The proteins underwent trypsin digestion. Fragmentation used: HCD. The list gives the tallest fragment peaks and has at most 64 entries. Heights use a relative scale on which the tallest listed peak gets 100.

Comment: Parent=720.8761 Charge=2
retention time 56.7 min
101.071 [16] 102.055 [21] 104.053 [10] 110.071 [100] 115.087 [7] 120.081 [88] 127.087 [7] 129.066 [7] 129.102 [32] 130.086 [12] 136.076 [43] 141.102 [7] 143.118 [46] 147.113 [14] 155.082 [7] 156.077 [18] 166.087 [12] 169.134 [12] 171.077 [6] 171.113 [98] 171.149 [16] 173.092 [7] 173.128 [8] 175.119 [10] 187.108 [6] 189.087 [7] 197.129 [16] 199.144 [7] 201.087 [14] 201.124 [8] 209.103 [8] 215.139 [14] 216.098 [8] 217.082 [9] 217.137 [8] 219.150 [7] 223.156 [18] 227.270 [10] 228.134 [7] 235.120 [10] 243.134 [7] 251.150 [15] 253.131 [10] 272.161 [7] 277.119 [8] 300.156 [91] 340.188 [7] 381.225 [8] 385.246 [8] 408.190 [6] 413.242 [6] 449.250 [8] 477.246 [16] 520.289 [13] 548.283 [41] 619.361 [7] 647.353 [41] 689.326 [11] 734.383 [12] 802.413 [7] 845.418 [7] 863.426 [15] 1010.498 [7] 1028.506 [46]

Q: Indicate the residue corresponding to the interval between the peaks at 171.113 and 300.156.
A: The peaks are 129.043 apart, matching glutamate (E) with residue mass 129.043.

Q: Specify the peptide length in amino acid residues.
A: 13 residues.

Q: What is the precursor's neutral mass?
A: Neutral mass = 2 × (m/z − 1.00728) = 1439.738 Da.

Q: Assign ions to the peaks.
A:
* 166.087 = y1+
* 689.326 = y6+
* 802.413 = y7+
* 1028.506 = y9+
* 171.113 = b2+
* 300.156 = b3+
* 413.242 = b4+
* 277.119 = y2-H2O+
* 1010.498 = y9-H2O+
* 143.118 = a2+
* 272.161 = a3+
* 385.246 = a4+
* 173.092 = AE-CO internal
* 187.108 = VS internal
* 189.087 = SE-CO internal
* 201.087 = AE internal
* 209.103 = HA internal
* 215.139 = EI-CO internal
* 217.082 = SE internal
* 223.156 = LH-CO internal
* 243.134 = EI internal
* 251.150 = LH internal
* 340.188 = EIP internal
* 477.246 = PELH internal
* 548.283 = PELHA internal
* 647.353 = PELHAV internal
* 102.055 = imm E
* 110.071 = imm H
* 120.081 = imm F

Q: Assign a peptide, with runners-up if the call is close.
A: VAEIPELHAVSEF (very high)

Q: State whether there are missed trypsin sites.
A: No missed sites.

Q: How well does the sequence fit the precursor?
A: Computed m/z 720.8721, giving +5.6 ppm error.

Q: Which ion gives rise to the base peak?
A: You are looking at imm H at m/z 110.071, which corresponds to the immonium ion of histidine.